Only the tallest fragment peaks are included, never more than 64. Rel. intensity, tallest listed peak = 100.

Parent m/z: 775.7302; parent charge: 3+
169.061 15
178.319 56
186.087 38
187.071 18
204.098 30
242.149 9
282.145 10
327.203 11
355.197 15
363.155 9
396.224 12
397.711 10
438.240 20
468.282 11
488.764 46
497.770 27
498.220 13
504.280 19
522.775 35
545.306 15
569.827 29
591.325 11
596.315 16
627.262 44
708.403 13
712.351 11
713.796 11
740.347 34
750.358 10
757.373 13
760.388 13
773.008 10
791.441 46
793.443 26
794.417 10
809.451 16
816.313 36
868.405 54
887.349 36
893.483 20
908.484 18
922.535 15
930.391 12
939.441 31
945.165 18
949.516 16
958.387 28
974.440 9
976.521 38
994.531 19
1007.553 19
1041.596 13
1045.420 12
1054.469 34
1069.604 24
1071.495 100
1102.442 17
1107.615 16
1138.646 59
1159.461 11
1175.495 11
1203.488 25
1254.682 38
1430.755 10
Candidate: GQPKANPTVTLFPPSSEELQAN
Conf.: 0.90
Modified residues: none | Precursor mass error: +1.7 ppm | Matched intensity: 40% | Cleavages seen: 9 of 21 | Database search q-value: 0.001 | Order taken from the database: G1-Q2, P3-N6, P7-T8, P14-Q20, A21-N22
Fragment matches: y2+ = 204.098; y9+ = 974.440; y10+ = 1071.495; b2+ = 186.087; b6+ = 596.315; b8+ = 794.417; b8++ = 397.711; b9+ = 893.483; b10+ = 994.531; b10++ = 497.770; b11+ = 1107.615; b12+ = 1254.682; y2-NH3+ = 187.071; y10-NH3+ = 1054.469; b2-NH3+ = 169.061; b9-H2O++ = 438.240; b10-H2O+ = 976.521; b10-H2O++ = 488.764; b11-H2O++ = 545.306; int. PPS = 282.145; int. PPSSE = 498.220; int. PPSSEE = 627.262

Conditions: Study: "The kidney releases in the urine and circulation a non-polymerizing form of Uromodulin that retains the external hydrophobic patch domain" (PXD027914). Taxonomy: Homo sapiens. Proteins were digested with chymotrypsin. The fragments were produced by HCD.